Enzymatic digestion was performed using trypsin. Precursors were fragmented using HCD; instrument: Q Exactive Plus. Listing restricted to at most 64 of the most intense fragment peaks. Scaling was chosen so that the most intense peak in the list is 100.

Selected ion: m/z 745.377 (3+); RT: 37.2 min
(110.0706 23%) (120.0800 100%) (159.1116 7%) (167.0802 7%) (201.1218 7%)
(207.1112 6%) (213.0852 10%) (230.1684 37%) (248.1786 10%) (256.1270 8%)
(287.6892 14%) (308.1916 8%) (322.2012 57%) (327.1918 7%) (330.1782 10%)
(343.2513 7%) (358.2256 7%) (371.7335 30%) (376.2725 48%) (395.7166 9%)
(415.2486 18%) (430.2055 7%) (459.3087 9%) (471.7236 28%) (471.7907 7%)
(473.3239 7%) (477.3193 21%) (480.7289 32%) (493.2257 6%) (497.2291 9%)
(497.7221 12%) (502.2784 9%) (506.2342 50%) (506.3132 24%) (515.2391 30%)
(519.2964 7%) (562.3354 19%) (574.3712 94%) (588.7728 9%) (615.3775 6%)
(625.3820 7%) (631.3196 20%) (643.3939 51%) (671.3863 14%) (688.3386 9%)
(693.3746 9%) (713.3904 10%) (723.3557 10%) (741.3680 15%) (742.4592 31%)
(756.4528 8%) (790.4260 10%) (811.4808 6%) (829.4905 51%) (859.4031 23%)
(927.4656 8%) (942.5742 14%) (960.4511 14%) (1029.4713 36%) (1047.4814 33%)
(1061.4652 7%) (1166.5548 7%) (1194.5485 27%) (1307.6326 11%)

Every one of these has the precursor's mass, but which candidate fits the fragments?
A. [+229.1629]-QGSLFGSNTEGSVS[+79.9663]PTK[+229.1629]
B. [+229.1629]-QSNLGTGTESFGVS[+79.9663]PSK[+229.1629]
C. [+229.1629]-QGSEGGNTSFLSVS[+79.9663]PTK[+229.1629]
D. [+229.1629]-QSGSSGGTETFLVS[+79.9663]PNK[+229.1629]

C
Ion matches (b and y): 11 for A, 2 for B, 16 for C and 3 for D.

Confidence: 99%
Peak labels: [(120.0800, "immonium F"), (201.1218, "int LS"), (230.1684, "cleaved tag"), (287.6892, "y3^2"), (322.2012, "y4-H3PO4^2"), (358.2256, "b1"), (371.7335, "y5-H3PO4^2"), (376.2725, "y1"), (415.2486, "b2"), (459.3087, "y2-H2O"), (471.7907, "y7-H3PO4^2"), (477.3193, "y2"), (502.2784, "b3"), (574.3712, "y3"), (631.3196, "b4"), (643.3939, "y4-H3PO4"), (688.3386, "b5"), (723.3557, "y4-H2O"), (741.3680, "y4"), (742.4592, "y5-H3PO4"), (829.4905, "y6-H3PO4"), (859.4031, "b7"), (927.4656, "y6"), (942.5742, "y7-H3PO4"), (960.4511, "b8"), (1029.4713, "b9-H2O"), (1047.4814, "b9"), (1166.5548, "a10"), (1194.5485, "b10"), (1307.6326, "b11")]